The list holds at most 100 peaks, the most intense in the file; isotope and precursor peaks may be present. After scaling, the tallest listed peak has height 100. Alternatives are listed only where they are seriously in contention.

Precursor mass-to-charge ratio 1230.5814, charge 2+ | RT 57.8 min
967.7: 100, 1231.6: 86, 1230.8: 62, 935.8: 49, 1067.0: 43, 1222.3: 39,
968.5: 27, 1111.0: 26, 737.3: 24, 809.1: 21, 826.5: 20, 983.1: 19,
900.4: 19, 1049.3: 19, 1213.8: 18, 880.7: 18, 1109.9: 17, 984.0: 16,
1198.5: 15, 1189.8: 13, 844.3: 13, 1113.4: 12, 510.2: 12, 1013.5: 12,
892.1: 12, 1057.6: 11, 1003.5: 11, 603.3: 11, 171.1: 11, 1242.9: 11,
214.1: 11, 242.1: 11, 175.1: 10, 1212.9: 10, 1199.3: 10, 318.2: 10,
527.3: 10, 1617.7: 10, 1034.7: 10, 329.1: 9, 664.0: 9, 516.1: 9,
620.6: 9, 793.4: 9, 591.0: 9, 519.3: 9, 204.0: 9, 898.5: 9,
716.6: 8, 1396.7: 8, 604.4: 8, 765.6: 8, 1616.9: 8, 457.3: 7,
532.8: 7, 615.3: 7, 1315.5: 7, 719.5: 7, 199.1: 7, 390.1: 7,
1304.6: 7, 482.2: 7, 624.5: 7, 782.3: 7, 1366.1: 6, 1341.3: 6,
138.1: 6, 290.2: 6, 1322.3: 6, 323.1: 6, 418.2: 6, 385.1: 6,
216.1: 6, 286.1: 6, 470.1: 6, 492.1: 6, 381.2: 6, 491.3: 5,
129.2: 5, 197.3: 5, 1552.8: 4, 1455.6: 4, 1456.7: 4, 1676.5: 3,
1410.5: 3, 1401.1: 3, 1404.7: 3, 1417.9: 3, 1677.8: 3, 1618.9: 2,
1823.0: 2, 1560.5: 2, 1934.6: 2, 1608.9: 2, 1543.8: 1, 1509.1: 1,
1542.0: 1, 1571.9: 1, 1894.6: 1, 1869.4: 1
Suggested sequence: QLSPTPGYPSQYQLYAM[Oxidation]ENTR, 0.99
Modified residues: oxidation on M17 | Chemical formula: C108H162N28O36S | Monoisotopic mass: 2459.1427 Da | Error: +2.2 ppm | Intensity explained: 33% | Backbone bonds with an ion: 12 of 20 | Measured neutral mass: 2459.148 Da | Order not fixed by the main ion series: Q1-L2, P4-T5, G7-Y8, P9-Q11, Y12-Q13, A16-M17, N19-T20
Marked peaks: 175.1 is y1, 214.1 is a2, 242.1 is b2, 329.1 is b3, 390.1 is y3, 510.2 is b5-17, 519.3 is y4, 527.3 is b5, 624.5 is b6, 719.5 is y6-18, 737.3 is y6, 809.1 is y13(2+), 826.5 is b8-18, 844.3 is b8, 900.4 is y7, 967.7 is y16(2+), 1013.5 is y8, 1057.6 is y18-18(2+), 1067.0 is y18(2+), 1109.9 is y19(2+), 1304.6 is y10, 1543.8 is b14-17, 1616.9 is y13, 1617.7 is y13+i

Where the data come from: The sample derives from Mus musculus. Experimental condition: strain: TX1072 female embryonic stem cell line or derived clone; material: embryonic stem cell nuclear extract; extract: anti-FLAG immunoprecipitation, on-bead digest. The digest was prepared with trypsin. Recorded with HCD fragmentation (instrument: Orbitrap Fusion). Expect fragment mass errors of up to 0.5 m/z.